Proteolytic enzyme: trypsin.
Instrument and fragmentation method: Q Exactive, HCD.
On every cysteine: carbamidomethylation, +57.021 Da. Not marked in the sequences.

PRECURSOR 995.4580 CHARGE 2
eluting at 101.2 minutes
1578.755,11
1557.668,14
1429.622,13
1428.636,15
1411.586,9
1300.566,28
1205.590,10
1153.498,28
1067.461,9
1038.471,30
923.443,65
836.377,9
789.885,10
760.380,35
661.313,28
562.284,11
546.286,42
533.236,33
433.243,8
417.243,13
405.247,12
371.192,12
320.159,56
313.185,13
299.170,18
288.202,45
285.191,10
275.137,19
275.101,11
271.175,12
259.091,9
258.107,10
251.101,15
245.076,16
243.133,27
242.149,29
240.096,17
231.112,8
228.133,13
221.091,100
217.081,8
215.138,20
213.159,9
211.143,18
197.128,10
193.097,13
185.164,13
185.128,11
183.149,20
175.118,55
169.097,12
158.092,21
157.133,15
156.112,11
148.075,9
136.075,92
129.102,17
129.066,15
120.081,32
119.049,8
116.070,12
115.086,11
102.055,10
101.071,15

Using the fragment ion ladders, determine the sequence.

The uncharged mass of the precursor at m/z 995.4580 (2+) is 1988.901 Da.

From a start of water plus a proton (19.018), the y ions read from the C-terminal end:
y1 175.118: +156.100 = R
y2 288.202: +113.084 = L/I
y3 417.243: +129.041 = E
y4 546.286: +129.043 = E
y5 661.313: +115.027 = D
y6 760.380: +99.067 = V
y7 923.443: +163.063 = Y
y8 1038.471: +115.028 = a gap consistent with D
y9 1153.498: +115.027 = D
y10 1300.566: +147.068 = F
y12 1557.668: +257.102 = tentatively A + W, or C(+57.02) + P, or E + Q, order unknown
Last y ion to whole peptide (MH+): 432.24 = a gap, not read here

From a start of one proton (1.007), the b ions read from the N-terminal end:
b2 221.091: +220.084 = tentatively G + Y, order unknown
b3 320.159: +99.068 = V
b4 433.243: +113.084 = L/I
b5 562.284: +129.041 = E
b? 1067.461: +505.177 = a gap, not read here

Joining the ladders at b 562.284 and y 1300.566: 128.07 = Q

The steps fix [220.084]VLEQFD[115.028]YVDEELR, where a mass stands for residues that they leave open. L stands for leucine or isoleucine, which have the same mass.

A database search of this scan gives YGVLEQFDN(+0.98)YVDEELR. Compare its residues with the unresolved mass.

Gap 220.084 -> YG (220.085)
Gap 115.028 -> N(+0.98) (115.027)
Calculated mass 1988.900 Da; observed 1988.901 Da.

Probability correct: 99%
Peak labels:
mz,ion
175.118,y1
288.202,y2
417.243,y3
546.286,y4
661.313,y5
760.380,y6
923.443,y7
1038.471,y8
1153.498,y9
1300.566,y10
1557.668,y12
221.091,b2
320.159,b3
433.243,b4
562.284,b5
1067.461,b9
158.092,y1-NH3
271.175,y2-NH3
1411.586,y11-NH3
193.097,a2
405.247,a4
185.164,internal VL-CO
213.159,internal VL
215.138,internal LE-CO
217.081,internal DE-CO
240.096,internal EQ-H2O
243.133,internal LE
245.076,internal DE
258.107,internal EQ
259.091,internal EE
371.192,internal LEQ
101.071,Q immonium
102.055,E immonium
120.081,F immonium
136.075,Y immonium